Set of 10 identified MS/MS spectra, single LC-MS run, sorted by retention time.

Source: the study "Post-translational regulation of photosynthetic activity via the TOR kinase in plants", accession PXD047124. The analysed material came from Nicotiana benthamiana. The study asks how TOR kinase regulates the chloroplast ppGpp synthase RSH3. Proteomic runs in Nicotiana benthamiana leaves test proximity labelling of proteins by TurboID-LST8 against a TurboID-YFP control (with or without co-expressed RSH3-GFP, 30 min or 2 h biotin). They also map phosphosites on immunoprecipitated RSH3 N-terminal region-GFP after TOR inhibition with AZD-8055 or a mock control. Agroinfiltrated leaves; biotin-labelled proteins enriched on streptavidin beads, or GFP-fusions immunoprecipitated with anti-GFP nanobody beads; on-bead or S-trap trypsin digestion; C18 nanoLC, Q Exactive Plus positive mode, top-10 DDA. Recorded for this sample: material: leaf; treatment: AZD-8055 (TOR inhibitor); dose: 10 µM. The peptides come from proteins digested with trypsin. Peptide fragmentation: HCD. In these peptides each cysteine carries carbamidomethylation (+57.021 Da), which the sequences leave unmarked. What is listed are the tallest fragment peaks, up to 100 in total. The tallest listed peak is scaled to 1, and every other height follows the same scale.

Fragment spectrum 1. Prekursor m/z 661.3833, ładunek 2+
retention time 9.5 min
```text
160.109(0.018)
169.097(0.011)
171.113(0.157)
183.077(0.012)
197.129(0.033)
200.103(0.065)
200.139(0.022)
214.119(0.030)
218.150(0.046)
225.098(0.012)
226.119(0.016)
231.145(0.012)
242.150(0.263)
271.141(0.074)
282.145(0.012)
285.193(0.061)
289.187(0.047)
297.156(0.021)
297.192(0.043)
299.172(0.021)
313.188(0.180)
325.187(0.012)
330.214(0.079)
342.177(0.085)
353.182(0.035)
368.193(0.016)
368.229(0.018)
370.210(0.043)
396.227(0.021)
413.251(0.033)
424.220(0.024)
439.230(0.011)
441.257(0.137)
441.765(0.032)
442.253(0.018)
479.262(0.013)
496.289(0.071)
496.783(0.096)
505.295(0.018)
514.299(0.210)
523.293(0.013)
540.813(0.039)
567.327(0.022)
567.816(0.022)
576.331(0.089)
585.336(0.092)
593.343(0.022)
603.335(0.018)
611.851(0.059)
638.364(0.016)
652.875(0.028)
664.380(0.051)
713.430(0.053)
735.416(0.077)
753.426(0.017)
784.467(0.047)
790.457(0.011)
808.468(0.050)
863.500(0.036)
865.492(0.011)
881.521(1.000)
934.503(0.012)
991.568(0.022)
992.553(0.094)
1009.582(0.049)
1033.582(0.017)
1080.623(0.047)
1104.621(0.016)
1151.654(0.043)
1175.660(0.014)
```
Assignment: VAAAQPAKAPQAAK
Match confidence: almost certain
Labelled peaks:
mz,ion
169.10,internal PA
171.11,b2
200.10,internal AQ
200.14,y2-H2O
214.12,internal AAA
218.15,y2
226.12,internal QP
242.15,b3
271.14,internal AAQ
285.19,a4
289.19,y3
297.16,internal AQP
297.19,internal PAK
313.19,b4
342.18,internal AAAQ
368.19,internal AAQP
368.23,internal PAKA
396.23,b9-NH3^2+
424.22,b5-NH3
496.78,y10-NH3^2+
505.30,y10^2+
514.30,y5
540.81,y11^2+
567.82,y12-NH3^2+
576.33,y12^2+
585.34,y6
593.34,internal PAKAPQ
603.34,y13-NH3^2+
611.85,y13^2+
652.88,prec-NH3^2+
713.43,y7
784.47,y8
790.46,b9-H2O
808.47,b9
881.52,y9
992.55,y10-NH3
1009.58,y10
1033.58,b11
1080.62,y11
1104.62,b12
1151.65,y12
1175.66,b13

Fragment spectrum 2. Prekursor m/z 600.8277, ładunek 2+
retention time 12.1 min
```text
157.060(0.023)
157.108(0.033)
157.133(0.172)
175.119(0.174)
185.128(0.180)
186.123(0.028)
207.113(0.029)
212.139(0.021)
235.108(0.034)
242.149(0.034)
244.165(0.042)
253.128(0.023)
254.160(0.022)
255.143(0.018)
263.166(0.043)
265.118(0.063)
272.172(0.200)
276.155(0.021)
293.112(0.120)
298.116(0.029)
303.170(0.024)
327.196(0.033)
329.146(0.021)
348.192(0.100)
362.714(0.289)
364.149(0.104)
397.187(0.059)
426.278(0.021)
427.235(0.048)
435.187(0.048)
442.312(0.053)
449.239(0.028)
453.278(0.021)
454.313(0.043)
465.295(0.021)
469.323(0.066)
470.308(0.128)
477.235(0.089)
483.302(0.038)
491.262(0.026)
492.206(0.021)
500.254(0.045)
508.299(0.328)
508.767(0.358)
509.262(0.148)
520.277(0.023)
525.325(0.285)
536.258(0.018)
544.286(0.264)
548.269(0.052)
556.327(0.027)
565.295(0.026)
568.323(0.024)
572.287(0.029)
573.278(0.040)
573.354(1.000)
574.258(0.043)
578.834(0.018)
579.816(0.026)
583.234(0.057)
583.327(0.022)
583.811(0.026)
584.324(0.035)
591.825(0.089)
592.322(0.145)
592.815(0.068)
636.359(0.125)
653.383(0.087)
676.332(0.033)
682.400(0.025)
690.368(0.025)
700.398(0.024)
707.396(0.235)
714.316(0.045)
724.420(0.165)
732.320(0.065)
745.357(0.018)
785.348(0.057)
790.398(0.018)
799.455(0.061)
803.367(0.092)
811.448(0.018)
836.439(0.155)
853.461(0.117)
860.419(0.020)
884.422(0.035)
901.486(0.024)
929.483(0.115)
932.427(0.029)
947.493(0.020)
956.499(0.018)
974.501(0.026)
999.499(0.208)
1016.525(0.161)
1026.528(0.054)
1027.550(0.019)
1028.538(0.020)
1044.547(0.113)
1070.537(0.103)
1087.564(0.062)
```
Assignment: LAYEAQPRPR
Match confidence: almost certain
Labelled peaks:
mz,ion
157.11,y1-H2O
157.13,a2
175.12,y1
185.13,b2
207.11,internal AY-CO
235.11,internal AY
254.16,y2-H2O
255.14,y2-NH3
265.12,internal YE-CO
272.17,y2
293.11,internal YE
327.20,y5^2+
329.15,internal EAQ
348.19,b3
362.71,y6^2+
364.15,internal AYE
427.24,y7^2+
435.19,internal AYEA
449.24,a4
477.24,b4
492.21,internal YEAQ
500.25,y8-NH3^2+
508.30,y4-NH3
508.77,y8^2+
520.28,a5
525.33,y4
544.29,y9^2+
548.27,b5
591.83,prec-H2O^2+
636.36,y5-NH3
653.38,y5
676.33,b6
707.40,y6-NH3
724.42,y6
836.44,y7-NH3
853.46,y7
901.49,a8
929.48,b8
999.50,y8-NH3
1016.53,y8
1026.53,b9
1070.54,y9-NH3
1087.56,y9

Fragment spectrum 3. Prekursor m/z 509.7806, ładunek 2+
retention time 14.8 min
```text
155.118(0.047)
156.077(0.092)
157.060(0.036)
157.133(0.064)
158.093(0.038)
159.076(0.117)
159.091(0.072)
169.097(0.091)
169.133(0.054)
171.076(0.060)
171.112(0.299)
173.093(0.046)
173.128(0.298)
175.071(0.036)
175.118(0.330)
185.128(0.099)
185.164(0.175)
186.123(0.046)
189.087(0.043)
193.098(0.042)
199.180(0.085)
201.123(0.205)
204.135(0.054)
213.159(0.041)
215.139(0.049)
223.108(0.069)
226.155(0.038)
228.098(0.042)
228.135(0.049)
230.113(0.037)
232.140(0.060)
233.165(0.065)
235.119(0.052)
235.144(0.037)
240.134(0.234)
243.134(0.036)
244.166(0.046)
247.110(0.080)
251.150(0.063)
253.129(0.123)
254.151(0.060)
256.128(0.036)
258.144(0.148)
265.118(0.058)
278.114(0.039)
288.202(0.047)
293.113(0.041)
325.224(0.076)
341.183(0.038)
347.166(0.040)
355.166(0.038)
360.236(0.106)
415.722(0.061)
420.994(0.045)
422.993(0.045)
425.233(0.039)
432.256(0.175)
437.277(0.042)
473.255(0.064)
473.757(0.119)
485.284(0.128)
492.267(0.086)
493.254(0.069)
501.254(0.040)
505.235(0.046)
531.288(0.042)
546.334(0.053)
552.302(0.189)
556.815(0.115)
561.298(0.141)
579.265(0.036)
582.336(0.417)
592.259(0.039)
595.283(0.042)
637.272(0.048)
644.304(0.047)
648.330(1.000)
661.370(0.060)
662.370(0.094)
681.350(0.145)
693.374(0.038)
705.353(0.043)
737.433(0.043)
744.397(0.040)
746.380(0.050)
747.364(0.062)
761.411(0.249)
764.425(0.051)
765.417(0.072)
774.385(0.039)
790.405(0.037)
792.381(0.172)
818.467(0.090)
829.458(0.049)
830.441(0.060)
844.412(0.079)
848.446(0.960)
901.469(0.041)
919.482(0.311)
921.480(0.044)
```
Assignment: VASISEGSIR
Match confidence: almost certain
Labelled peaks:
mz,ion
158.09,y1-NH3
159.08,internal AS
171.11,b2
173.13,internal SI-CO
175.12,y1
201.12,internal SI
240.13,b3-H2O
258.14,b3
288.20,y2
415.72,y8-H2O^2+
432.26,y4
561.30,y5
648.33,y6
761.41,y7
830.44,y8-H2O
848.45,y8
901.47,y9-H2O
919.48,y9

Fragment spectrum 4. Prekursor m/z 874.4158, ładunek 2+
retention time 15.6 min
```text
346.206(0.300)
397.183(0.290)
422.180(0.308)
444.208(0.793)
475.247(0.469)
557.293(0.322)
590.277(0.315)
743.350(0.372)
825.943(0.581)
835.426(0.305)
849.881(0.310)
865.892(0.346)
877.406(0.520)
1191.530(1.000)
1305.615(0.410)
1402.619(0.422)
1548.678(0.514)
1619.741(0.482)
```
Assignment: KAEDLGEQGMVDEAQK
Match confidence: almost certain
Labelled peaks:
mz,ion
346.21,y3
444.21,b4
475.25,y4
557.29,b5
590.28,y5
743.35,b7
865.89,prec-NH3^2+
877.41,y8
1191.53,y11
1402.62,b13
1548.68,y14
1619.74,y15

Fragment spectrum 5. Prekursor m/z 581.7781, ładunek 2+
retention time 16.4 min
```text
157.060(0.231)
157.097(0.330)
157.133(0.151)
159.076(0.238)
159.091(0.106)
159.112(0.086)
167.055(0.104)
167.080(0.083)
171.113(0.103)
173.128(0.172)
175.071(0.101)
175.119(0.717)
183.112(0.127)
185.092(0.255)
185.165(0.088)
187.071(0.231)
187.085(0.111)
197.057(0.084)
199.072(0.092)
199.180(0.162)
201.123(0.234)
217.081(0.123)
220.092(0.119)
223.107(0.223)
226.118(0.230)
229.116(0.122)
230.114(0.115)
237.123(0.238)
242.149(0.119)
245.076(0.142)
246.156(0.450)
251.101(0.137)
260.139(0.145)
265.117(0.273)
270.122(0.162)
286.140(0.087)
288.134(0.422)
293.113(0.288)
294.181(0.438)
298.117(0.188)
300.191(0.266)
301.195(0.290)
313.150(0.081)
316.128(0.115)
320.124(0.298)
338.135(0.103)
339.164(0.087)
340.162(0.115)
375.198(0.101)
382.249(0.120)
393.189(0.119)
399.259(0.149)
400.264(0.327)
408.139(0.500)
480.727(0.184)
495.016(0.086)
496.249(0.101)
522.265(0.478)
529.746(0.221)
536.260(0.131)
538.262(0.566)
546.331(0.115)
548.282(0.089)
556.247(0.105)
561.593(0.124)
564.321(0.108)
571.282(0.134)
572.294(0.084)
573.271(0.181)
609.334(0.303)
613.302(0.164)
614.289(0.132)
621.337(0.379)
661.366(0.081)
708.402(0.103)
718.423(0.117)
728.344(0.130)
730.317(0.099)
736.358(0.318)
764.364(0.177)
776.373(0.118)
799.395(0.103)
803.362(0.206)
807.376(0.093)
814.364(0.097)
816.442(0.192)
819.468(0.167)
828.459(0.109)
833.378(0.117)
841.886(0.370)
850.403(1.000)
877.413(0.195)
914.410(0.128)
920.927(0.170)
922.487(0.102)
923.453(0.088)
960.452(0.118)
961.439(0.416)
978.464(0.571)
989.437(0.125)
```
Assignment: SPQNDVFEAR
Match confidence: almost certain
Labelled peaks:
mz,ion
157.10,a2
167.08,b2-H2O
175.12,y1
185.09,b2
246.16,y2
313.15,b3
340.16,internal PQN
375.20,y3
480.73,y8-H2O^2+
522.27,y4
529.75,y9-NH3^2+
538.26,y9^2+
621.34,y5
736.36,y6
833.38,y7-NH3
850.40,y7
960.45,y8-H2O
961.44,y8-NH3
978.46,y8

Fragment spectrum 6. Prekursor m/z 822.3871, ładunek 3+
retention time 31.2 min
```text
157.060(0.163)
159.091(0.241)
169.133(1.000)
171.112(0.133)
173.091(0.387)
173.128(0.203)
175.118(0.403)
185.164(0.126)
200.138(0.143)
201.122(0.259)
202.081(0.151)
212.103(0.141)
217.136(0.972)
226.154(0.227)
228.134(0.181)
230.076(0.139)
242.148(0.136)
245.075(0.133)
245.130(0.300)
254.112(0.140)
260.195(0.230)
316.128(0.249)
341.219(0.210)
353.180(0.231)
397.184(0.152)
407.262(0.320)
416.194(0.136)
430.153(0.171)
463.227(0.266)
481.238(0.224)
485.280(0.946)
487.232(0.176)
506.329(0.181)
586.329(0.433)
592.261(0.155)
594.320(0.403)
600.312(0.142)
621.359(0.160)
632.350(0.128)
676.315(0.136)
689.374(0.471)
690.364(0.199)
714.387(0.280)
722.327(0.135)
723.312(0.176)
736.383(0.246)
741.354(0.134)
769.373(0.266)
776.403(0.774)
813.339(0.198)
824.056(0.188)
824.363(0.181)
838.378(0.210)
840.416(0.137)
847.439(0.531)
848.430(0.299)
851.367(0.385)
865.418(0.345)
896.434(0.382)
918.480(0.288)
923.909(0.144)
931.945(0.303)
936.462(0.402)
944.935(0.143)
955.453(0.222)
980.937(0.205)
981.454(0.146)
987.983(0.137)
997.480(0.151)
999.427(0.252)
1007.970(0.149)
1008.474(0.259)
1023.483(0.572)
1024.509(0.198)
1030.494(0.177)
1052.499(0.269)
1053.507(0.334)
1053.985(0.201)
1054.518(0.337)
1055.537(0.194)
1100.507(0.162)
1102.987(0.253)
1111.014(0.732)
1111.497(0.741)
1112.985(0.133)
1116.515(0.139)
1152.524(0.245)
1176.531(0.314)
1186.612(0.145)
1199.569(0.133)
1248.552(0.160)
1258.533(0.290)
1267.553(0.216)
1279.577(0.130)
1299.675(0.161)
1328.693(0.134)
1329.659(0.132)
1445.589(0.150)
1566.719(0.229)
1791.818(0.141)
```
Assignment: IMNDEAPKGELDESAEDDVFLK
Match confidence: almost certain
Labelled peaks:
mz,ion
217.14,a2
245.13,b2
260.20,y2
407.26,y3
430.15,internal NDEA
506.33,y4
621.36,y5
736.38,y6
865.42,y7
896.43,y16^2+
931.95,y17^2+
936.46,y8
1023.48,y9
1053.99,y19^2+
1111.01,y20^2+
1152.52,y10
1176.53,y21^2+
1267.55,y11
1566.72,y14

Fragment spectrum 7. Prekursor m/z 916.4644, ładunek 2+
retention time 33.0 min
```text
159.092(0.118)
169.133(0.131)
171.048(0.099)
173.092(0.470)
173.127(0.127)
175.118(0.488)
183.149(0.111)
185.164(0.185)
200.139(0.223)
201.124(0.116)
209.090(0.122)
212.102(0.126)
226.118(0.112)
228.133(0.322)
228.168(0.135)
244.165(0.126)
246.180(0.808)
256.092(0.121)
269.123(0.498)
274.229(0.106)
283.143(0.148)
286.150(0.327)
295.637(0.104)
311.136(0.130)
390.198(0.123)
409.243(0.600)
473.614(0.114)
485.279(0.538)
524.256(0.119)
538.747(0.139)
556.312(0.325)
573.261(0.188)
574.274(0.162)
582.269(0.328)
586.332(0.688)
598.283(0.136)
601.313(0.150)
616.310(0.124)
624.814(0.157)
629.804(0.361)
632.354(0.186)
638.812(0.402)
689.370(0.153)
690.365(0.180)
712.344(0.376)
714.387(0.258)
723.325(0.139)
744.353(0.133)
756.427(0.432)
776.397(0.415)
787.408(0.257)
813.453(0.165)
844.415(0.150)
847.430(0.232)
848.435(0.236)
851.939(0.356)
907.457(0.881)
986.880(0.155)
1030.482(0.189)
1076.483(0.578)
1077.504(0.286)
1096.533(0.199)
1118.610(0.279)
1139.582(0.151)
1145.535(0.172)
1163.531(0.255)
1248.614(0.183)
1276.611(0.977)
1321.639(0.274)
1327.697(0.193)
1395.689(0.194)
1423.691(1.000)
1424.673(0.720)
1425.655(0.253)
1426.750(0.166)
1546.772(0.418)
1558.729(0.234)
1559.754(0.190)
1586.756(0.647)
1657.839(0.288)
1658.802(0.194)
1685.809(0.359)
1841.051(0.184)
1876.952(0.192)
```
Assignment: ERPAFSVSSDSLFYVK
Match confidence: almost certain
Labelled peaks:
mz,ion
173.13,internal SL-CO
201.12,internal SL
228.17,y2-H2O
246.18,y2
269.12,b2-NH3
283.14,internal FY-CO
286.15,b2
311.14,internal FY
409.24,y3
538.75,b10^2+
556.31,y4
573.26,b11-H2O^2+
582.27,b11^2+
601.31,b5
616.31,y11^2+
629.80,b12-H2O^2+
638.81,b12^2+
712.34,b13^2+
756.43,y6
787.41,b7
851.94,y15^2+
907.46,prec-H2O^2+
1163.53,b11
1248.61,a12
1276.61,b12
1395.69,a13
1423.69,b13
1546.77,y14
1586.76,b14
1685.81,b15

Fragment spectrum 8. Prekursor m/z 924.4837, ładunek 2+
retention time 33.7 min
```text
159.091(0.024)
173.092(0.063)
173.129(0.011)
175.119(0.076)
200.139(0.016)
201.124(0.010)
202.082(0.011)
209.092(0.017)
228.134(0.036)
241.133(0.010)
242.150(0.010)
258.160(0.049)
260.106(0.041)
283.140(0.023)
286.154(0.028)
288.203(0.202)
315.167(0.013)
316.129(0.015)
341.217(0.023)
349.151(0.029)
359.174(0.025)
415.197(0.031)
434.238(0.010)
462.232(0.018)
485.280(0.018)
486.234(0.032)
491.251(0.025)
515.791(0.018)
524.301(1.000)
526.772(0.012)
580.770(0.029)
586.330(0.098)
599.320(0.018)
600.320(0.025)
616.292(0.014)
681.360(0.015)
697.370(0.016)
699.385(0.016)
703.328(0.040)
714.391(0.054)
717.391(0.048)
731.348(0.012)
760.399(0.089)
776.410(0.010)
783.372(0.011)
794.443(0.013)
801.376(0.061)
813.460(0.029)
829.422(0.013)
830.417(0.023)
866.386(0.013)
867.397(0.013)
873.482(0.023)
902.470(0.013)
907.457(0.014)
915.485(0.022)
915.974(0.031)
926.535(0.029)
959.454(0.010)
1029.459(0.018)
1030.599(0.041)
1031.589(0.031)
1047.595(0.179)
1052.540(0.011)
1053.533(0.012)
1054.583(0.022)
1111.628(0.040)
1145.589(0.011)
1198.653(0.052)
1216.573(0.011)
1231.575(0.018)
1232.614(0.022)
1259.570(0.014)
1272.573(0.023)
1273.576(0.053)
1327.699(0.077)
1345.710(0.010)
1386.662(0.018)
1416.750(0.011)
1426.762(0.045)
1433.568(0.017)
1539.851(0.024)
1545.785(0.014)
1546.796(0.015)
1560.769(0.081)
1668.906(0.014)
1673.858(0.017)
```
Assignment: WVEALSDPRITYEIR
Match confidence: almost certain
Labelled peaks:
mz,ion
159.09,Imm-W
173.13,internal LS-CO
175.12,y1
201.12,internal LS
258.16,a2
286.15,b2
288.20,y2
415.20,b3
486.23,b4
515.79,y8-NH3^2+
524.30,y8^2+
599.32,b5
681.36,y5
717.39,y12^2+
760.40,internal PRITYE
783.37,b7-H2O
794.44,y6
801.38,b7
915.49,prec-H2O^2+
915.97,prec-NH3^2+
1047.60,y8
1145.59,y9-NH3
1345.71,y11-NH3
1416.75,y12-NH3
1545.79,y13-NH3
1546.80,y13-NH3 M+1
1560.77,b13
1673.86,b14

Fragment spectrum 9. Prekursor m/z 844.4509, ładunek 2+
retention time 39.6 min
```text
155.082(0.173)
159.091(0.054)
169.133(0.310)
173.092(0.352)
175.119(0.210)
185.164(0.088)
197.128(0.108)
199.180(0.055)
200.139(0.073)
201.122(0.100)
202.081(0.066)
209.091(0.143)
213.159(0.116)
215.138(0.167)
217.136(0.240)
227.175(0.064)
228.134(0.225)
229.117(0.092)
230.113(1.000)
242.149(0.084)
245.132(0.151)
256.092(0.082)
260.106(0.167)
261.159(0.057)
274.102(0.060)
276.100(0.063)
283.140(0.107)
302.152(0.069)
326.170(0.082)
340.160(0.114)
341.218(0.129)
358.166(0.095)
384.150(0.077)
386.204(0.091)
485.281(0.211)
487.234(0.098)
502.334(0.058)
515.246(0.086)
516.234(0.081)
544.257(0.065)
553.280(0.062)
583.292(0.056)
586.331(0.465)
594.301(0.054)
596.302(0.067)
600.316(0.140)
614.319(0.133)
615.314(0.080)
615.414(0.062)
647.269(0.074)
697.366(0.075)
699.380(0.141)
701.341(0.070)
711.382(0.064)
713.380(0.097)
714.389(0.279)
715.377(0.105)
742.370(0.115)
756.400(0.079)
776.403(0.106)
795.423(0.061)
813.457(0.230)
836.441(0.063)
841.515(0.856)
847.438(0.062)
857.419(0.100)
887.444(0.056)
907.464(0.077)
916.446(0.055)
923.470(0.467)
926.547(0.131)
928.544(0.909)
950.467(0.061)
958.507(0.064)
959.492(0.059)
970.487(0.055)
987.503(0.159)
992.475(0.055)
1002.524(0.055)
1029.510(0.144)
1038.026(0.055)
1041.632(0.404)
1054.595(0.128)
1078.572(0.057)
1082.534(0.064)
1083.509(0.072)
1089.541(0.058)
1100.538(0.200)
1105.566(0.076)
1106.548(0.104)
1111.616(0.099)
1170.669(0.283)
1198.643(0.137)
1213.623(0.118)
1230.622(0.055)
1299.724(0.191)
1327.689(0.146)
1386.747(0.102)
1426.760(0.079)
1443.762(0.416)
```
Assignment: LMGSEELSPELTILR
Match confidence: almost certain
Labelled peaks:
mz,ion
175.12,y1
217.14,a2
245.13,b2
256.09,internal GSE-H2O
274.10,internal GSE
276.10,internal MGS
302.15,b3
502.33,y4
615.41,y5
647.27,b6
713.38,y13-H2O^2+
841.52,y7
928.54,y8
1041.63,y9
1170.67,y10
1299.72,y11
1386.75,y12
1443.76,y13

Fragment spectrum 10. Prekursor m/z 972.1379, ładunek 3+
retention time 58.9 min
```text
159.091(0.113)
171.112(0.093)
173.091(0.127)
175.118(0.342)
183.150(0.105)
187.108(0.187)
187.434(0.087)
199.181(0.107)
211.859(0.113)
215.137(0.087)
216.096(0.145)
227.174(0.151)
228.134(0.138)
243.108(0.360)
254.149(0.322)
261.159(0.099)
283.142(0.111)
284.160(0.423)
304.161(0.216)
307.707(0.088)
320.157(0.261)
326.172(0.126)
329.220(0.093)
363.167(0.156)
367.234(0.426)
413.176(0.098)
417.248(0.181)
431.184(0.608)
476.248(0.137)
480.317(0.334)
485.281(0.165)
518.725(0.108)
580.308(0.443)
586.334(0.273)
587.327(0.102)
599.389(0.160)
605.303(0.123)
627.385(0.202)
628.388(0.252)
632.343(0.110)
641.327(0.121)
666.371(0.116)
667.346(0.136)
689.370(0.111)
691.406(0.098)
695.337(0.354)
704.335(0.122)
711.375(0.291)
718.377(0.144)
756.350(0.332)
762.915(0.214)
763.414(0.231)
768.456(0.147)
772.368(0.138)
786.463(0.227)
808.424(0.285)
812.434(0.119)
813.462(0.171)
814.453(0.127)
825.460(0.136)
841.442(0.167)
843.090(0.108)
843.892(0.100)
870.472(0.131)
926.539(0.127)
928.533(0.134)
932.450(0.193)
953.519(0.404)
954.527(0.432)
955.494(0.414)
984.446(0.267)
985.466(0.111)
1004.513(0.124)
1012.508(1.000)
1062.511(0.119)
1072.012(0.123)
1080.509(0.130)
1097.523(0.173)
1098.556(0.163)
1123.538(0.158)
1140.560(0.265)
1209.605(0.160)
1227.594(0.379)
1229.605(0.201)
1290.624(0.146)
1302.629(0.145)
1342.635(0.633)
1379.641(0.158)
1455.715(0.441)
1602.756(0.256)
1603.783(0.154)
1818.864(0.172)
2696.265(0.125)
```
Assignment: STNQPLDPMISQFLDSQGFLDYLER
Match confidence: almost certain
Labelled peaks:
mz,ion
175.12,y1
304.16,y2
326.17,internal PLD
363.17,internal SQF
413.18,b4-H2O
417.25,y3
431.18,b4
476.25,internal ISQF
580.31,y4
605.30,y10-H2O^2+
641.33,b6
667.35,internal PLDPMI
695.34,y5
756.35,b7
808.42,y6
955.49,y7
984.45,b9
1012.51,y8
1080.51,b10-NH3
1097.52,b10
1123.54,y9-NH3
1140.56,y9
1209.61,y10-H2O
1227.59,y10
1342.64,y11
1455.72,y12
1602.76,y13